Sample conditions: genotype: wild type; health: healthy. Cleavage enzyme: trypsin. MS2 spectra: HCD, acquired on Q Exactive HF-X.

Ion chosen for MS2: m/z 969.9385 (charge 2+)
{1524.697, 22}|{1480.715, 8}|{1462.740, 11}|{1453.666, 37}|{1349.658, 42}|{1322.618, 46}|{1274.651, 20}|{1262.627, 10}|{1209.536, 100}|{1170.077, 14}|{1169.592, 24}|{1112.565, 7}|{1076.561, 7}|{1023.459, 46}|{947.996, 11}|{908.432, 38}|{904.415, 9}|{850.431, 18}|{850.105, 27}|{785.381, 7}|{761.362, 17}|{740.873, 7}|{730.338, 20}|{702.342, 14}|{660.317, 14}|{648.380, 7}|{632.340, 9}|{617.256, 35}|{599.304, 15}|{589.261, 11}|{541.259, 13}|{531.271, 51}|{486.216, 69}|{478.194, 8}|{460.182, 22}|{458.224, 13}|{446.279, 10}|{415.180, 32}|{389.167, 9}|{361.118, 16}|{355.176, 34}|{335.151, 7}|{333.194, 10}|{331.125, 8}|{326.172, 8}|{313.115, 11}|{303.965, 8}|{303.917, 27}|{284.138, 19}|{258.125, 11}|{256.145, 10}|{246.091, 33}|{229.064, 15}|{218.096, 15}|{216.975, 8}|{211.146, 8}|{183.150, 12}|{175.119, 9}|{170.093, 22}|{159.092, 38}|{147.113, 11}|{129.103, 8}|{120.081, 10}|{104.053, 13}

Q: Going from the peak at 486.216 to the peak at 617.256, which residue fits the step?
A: The peaks are 131.040 apart, matching methionine (M) with residue mass 131.040.

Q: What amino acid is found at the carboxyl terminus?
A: Arginine, R.

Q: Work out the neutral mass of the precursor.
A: 1937.862 Da, where the mass equals 2 times (m/z − 1.00728).

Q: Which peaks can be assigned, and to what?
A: 104.053 -> imm M | 120.081 -> imm F | 159.092 -> imm W | 175.119 -> y1 | 256.145 -> int. PW-CO | 258.125 -> int. WA | 284.138 -> int. PW | 326.172 -> int. EPV | 335.151 -> y2 | 355.176 -> int. PWA | 389.167 -> int. WAM | 415.180 -> b3 | 458.224 -> a4 | 486.216 -> b4 | 531.271 -> y4 | 589.261 -> a5 | 599.304 -> int. PWAMI | 617.256 -> b5 | 660.317 -> y5 | 702.342 -> a6 | 730.338 -> b6 | 761.362 -> y6 | 785.381 -> int. PWAMIW | 904.415 -> y14 2+ | 908.432 -> y7 | 1023.459 -> y8 | 1209.536 -> y9 | 1322.618 -> y10 | 1453.666 -> y11 | 1524.697 -> y12

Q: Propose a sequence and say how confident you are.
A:
* MPWAMIWDFTEPVC[+57.0215]R (0.99)

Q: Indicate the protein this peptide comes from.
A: Interferon regulatory factor 2-binding protein 2 (Irf2bp2, E9Q1P8), residues 24 to 38.

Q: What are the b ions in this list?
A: b3, b4, b5 and b6.

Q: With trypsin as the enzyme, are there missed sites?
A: None were missed.